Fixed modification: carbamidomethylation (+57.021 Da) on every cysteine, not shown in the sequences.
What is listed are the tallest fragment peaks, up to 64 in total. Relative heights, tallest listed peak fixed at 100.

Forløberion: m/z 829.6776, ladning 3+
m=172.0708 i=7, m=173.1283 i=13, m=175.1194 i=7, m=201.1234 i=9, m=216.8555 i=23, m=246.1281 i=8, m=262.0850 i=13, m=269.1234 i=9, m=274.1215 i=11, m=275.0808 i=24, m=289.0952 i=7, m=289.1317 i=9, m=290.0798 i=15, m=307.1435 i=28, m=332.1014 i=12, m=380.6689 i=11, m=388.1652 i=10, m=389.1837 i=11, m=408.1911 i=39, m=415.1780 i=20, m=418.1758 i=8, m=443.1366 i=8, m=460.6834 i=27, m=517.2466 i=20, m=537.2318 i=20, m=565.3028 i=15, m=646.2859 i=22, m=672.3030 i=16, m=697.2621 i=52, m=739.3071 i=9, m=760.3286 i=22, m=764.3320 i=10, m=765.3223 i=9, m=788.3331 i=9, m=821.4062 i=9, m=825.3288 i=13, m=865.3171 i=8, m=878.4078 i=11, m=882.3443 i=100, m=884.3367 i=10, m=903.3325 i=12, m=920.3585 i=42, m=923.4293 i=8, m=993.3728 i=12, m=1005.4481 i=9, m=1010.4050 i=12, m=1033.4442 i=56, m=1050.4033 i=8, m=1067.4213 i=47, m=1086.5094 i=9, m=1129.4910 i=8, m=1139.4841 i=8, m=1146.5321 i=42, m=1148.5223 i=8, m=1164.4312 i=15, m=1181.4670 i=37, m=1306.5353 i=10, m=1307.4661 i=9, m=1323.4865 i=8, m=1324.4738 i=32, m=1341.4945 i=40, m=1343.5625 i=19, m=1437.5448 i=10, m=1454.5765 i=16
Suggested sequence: KCEVENCLLCNGQGQCETCK
ID confidence: very high, 99%
Modified residues: only the fixed ones | Error: -0.3 ppm | Explained intensity: 78% | Backbone bonds with an ion: 17 of 19 | Order not fixed by the main ion series: K1-C2, C19-K20
Ion assignments:
ion	m/z
y2 +CK	307.14
y3 +T	408.19
y4 +E	537.23
y4²⁺	269.12
y5 +C	697.26
y6 +Q	825.33
y7 +G	882.34
y8 +Q	1010.41
y9 +G	1067.42
y10 +N	1181.47
y11 +C	1341.49
y12 +L	1454.58
b2 +KC	289.13
b3 +E	418.18
b4 +V	517.25
b5 +E	646.29
b6 +N	760.33
b6²⁺	380.67
b7 +C	920.36
b7²⁺	460.68
b8 +L	1033.44
b9 +L	1146.53
b12²⁺ +CNG	739.31
y7-NH3	865.32
y8-NH3	993.37
y9-NH3	1050.40
y10-NH3	1164.43
y11-H2O	1323.49
y11-NH3	1324.47
y12-NH3	1437.54
b7-NH3	903.33
b9-NH3	1129.49
a8	1005.45
internal-NG	172.07
internal-CL-CO	246.13
internal-TC	262.09
internal-CL	274.12
internal-NC	275.08
internal-QC	289.10
internal-CE	290.08
internal-CNG	332.10
internal-NCL	388.17

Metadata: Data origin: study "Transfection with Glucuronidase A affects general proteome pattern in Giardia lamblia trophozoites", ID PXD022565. Organism(s): Giardia duodenalis assemblage B. Sample conditions: strain: WBC6; material: trophozoites; genotype: wild type (untransfected); medium: modified TYI-S-33. Protein digestion was performed with trypsin. How were the spectra acquired? On Q Exactive HF, using HCD.